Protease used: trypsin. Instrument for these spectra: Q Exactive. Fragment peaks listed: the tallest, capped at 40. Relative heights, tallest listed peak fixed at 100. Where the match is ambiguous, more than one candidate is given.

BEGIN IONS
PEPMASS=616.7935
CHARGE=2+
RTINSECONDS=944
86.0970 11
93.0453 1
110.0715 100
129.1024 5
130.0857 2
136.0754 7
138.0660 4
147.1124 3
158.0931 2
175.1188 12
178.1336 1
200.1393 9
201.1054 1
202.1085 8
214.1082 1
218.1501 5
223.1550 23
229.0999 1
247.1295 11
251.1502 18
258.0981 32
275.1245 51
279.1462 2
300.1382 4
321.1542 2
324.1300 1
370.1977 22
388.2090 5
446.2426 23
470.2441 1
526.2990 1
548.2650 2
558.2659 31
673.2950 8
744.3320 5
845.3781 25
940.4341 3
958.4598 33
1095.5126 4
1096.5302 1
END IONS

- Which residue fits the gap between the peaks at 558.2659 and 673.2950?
  The spacing of 115.0291 matches aspartate (D), whose residue mass is 115.0269.

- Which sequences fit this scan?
  - HHITADGYYR - 0.99

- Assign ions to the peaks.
  86.0970 [imm(L/I)] | 110.0715 [imm(H)] | 136.0754 [imm(Y)] | 158.0931 [y1-NH3] | 175.1188 [y1] | 223.1550 [HI-CO internal] | 247.1295 [a2] | 251.1502 [HI internal] | 275.1245 [b2] | 321.1542 [y2-NH3] | 370.1977 [b3-H2O] | 388.2090 [b3] | 548.2650 [y9++] | 558.2659 [y4] | 673.2950 [y5] | 744.3320 [y6] | 845.3781 [y7] | 958.4598 [y8] | 1095.5126 [y9]

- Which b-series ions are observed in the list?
  b2 and b3.